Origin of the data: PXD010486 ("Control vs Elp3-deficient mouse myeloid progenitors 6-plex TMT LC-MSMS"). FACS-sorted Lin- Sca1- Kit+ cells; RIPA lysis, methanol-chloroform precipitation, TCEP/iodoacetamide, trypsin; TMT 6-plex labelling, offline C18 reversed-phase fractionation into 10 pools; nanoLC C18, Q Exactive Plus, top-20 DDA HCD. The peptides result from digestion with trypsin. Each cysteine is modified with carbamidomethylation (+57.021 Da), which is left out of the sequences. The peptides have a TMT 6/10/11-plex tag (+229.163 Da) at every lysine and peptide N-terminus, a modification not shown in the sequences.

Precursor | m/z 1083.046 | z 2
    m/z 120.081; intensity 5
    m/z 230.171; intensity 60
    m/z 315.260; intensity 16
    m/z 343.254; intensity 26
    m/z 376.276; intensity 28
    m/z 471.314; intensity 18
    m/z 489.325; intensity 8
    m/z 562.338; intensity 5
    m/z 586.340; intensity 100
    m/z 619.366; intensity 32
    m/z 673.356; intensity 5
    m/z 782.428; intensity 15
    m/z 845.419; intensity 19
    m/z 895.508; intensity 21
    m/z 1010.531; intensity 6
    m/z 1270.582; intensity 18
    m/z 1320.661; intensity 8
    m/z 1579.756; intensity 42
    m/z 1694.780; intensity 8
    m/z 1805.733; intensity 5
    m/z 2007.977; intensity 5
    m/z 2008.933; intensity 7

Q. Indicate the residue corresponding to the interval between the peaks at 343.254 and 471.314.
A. The peaks are 128.060 apart, matching glutamine (Q) with residue mass 128.059.

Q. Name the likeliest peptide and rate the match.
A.
- IQN[Deamidated]SGDFYDLYGGEK (confidence 99%)

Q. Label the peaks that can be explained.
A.
ion	m/z
y1	376.276
y3	562.338
y4	619.366
y5	782.428
y6	895.508
y7	1010.531
y9	1320.661
y12	1579.756
y13	1694.780
b1	343.254
b2	471.314
b3	586.340
b6	845.419
b9	1270.582
a1	315.260
imm. F	120.081
intact tag	230.171

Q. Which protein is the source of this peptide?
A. Tyrosine-protein phosphatase non-receptor type 6 (Ptpn6, P29351), residues 54 to 68.

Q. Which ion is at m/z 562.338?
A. The peak at m/z 562.338 belongs to y3, i.e. the last 3 residues (GEK), charge 1+.

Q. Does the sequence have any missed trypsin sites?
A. Zero missed sites.